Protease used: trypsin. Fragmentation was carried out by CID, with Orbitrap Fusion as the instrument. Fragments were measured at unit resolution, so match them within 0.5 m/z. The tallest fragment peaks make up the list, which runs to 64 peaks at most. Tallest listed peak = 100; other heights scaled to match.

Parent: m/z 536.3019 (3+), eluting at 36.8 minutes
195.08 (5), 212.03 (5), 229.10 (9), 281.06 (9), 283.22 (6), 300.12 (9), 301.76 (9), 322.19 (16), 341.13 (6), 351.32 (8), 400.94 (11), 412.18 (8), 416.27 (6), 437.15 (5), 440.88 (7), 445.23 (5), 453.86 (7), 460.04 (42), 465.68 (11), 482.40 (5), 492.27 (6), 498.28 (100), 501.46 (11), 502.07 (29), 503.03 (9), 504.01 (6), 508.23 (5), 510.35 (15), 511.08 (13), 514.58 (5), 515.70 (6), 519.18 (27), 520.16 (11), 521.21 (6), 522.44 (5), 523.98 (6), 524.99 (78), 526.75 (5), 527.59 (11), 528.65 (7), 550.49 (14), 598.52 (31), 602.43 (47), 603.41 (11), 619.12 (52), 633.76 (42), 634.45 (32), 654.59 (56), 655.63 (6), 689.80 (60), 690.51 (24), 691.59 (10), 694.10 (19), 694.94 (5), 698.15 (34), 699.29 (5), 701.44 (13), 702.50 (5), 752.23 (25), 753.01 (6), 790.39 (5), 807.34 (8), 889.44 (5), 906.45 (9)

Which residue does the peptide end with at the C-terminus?
R, that is, arginine.

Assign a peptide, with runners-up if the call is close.
#1 NNAAHGIEVVGEKLR - very high, 99%

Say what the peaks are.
{"212.03": "b2-NH3", "229.10": "b2", "300.12": "b3", "301.76": "y5++", "351.32": "y6++", "400.94": "y7++", "416.27": "y3", "453.86": "b9++", "465.68": "y8++", "498.28": "y14+++", "508.23": "b5", "550.49": "y10++", "602.43": "y5", "603.41": "y5 isotope", "619.12": "y11++", "654.59": "y12++", "689.80": "y13++", "701.44": "y6", "702.50": "y6 isotope", "807.34": "b8", "906.45": "b9"}

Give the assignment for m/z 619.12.
The peak at m/z 619.12 is the ion y11++, which here means the last 11 residues (HGIEVVGEKLR), charge 2+.